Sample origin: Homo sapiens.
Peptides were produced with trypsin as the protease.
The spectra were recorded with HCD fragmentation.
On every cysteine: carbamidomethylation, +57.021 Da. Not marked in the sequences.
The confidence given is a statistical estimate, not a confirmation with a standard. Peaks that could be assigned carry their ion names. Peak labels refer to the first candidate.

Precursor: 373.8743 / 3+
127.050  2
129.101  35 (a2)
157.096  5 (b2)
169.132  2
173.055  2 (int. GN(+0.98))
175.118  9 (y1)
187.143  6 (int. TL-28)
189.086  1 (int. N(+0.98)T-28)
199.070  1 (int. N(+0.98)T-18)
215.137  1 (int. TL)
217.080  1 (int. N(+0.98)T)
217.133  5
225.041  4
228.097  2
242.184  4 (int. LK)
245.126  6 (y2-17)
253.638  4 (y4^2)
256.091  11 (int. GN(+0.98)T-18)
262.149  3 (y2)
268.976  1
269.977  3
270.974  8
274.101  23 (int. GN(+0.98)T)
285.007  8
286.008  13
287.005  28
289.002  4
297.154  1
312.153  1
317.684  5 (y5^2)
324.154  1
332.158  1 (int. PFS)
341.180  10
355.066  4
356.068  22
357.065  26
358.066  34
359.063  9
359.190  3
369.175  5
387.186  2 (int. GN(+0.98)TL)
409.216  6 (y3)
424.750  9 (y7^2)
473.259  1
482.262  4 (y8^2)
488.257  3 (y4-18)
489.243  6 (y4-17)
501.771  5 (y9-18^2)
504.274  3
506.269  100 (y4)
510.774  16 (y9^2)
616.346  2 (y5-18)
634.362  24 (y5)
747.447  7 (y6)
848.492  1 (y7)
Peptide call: VGN(+0.98)TLKPFSR [0.99]
Modified residues: deamidation on N3
Chemical formula: C50H82N14O15
Theoretical neutral mass: 1118.6084 Da
Precursor error: -6.5 ppm
Cleavages seen: 9 of 9